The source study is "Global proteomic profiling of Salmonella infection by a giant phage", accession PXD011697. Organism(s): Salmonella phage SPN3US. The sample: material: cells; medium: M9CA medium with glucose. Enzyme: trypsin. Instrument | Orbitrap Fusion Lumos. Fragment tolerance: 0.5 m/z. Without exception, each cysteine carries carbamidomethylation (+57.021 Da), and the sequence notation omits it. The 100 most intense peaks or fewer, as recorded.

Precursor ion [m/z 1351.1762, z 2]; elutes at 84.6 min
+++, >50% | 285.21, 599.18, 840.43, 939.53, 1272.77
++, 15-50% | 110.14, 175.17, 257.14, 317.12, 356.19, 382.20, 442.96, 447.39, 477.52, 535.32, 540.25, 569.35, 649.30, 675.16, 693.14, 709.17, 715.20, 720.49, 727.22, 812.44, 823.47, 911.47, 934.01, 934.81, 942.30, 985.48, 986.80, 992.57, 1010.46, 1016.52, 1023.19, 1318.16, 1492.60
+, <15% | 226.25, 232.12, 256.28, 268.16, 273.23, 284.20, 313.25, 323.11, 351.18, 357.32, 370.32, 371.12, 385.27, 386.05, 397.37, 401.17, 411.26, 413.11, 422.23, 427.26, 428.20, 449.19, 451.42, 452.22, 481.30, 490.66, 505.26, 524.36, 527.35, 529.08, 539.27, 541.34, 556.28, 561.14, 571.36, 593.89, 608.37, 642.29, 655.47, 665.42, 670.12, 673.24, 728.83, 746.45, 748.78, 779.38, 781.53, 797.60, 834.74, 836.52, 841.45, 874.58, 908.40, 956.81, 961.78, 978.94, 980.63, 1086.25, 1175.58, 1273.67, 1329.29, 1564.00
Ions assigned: y1 at 175.17, y2 at 232.12, y6 at 649.30, y7 at 720.49, y12 at 1175.58, y13 at 1272.77, y15 at 1492.60, y16 at 1564.00, b2 at 285.21, b3 at 356.19, b5 at 599.18, b6 at 670.12, b7 at 727.22, b8 at 840.43, b9 at 939.53, b10 at 1010.46, b8-17 at 823.47, b10-18 at 992.57, a2 at 257.14, a5 at 571.36, a6 at 642.29, a8 at 812.44, a9 at 911.47, y10-17 or y21^2 at 1016.52, imm H at 110.14, b3 13C at 357.32, b8 13C at 841.45, y13 13C at 1273.67
Putative peptide: FHANEAGIVAQAGYPAAVTIATNMAGR, 99%
Mods: none
Calculated monoisotopic mass: 2700.3442 Da
Precursor mass error: -2.4 ppm
Backbone bonds with an ion: 16 of 26
Precursor neutral mass: 2700.338 Da
Order taken from the database: F1-H2, N4-E5, G13-Y14, A16-I20, T22-A25